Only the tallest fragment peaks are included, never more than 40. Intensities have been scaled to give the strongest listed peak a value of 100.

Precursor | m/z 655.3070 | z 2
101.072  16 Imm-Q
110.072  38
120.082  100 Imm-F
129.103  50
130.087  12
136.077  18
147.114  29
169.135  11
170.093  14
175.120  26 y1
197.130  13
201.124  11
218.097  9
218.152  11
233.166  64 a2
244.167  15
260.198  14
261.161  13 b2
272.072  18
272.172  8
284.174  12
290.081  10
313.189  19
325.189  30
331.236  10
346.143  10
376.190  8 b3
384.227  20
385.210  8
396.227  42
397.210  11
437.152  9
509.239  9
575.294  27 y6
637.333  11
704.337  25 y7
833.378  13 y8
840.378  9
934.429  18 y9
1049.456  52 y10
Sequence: FIDTEEGGSQAR (99%)
Molecular formula: C54H84N16O22
Calculated mass: 1308.5946 Da
Cleavages seen: 6 of 11
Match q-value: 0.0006
Protein: Protein transport protein SEC23 (SEC23, Q5A455)
Protein's organism: Candida albicans
Observed mass: 1308.599 Da
Order taken from the database: F1-I2, G7-A11

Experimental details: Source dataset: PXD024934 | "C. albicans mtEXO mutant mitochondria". The analysed material came from Candida albicans. Experimental condition: material: isolated mitochondria; extract: FASP trypsin digest. For digestion, trypsin was used. MS instrument: LTQ Orbitrap Elite | fragmentation: HCD.